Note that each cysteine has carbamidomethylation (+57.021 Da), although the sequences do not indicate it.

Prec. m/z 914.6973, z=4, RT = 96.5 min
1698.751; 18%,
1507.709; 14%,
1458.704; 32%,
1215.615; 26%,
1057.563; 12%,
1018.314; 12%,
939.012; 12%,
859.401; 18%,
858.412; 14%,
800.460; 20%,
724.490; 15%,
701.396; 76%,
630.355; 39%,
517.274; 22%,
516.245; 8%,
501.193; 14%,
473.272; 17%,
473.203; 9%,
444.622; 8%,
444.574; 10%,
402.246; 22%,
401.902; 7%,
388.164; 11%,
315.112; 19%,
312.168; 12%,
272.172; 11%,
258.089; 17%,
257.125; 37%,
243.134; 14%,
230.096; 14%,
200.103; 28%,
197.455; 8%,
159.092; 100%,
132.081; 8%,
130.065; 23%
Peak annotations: 159.092 (imm(W)); 200.103 (b2); 230.096 (internal PC-CO); 243.134 (internal LE); 257.125 (b3); 258.089 (internal PC); 315.112 (internal PCG); 388.164 (b4); 402.246 (y3); 501.193 (internal PCGW); 517.274 (y4); 630.355 (y5); 701.396 (y6); 800.460 (y7); 858.412 (y15++); 1057.563 (y9); 1215.615 (y11)
Best match: AQGMPTSADIADQWLELIPCGWSAEQVALDNLR (prob. 90%)
Molecular formula: C159H247N43O52S2
Theoretical neutral mass: 3654.7447 Da
Backbone bonds with an ion: 11 of 32
Stretches of unproven order: A1-Q2, P5-I18, P19-W22, S23-A24, E25-Q26, N31-R33

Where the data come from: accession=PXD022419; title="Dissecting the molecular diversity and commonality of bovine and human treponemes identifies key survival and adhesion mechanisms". Sample conditions: material: cell pellet. Proteins were subjected to digestion with trypsin. MS used: Q Exactive.